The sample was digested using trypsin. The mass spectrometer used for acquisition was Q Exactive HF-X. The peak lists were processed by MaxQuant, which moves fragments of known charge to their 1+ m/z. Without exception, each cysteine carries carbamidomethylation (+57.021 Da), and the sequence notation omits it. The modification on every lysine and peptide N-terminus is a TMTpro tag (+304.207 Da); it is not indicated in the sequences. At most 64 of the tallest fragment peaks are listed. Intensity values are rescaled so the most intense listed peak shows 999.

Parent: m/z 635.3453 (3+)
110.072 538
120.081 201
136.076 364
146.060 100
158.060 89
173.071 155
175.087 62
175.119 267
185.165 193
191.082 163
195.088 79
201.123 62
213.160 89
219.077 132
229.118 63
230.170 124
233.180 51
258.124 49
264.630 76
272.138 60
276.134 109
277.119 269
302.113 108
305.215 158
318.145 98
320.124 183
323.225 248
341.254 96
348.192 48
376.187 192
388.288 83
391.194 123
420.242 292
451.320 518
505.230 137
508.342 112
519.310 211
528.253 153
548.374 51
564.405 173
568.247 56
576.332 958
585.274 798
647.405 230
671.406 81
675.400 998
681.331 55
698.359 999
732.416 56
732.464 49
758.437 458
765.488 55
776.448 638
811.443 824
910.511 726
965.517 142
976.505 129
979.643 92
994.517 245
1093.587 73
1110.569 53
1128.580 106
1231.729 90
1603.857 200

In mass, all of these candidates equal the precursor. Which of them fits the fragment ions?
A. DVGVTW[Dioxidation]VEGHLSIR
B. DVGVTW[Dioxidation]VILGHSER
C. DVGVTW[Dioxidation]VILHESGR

B, namely DVGVTW[Dioxidation]VILGHSER. Totals of matched b and y ions: 11 for A, 16 for B and 13 for C.

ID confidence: 0.90
Assignments:
immonium H 110.072
y1 175.119
int VI-CO 185.165
int GH 195.088
int VT 201.123
int VI 213.160
y4^2 264.630
int TW[Dioxidation]-H2O 302.113
tag ion 305.215
int W[Dioxidation]V 318.145
int TW[Dioxidation] 320.124
y3 391.194
b1 420.242
b2 519.310
y4 528.253
y5-NH3 568.247
b3 576.332
y5 585.274
a4 647.405
b4 675.400
y6-NH3 681.331
y6 698.359
b5-H2O 758.437
b5 776.448
y7 811.443
y8 910.511
b6-H2O 976.505
b6 994.517
b7 1093.587
y9-H2O 1110.569
y9 1128.580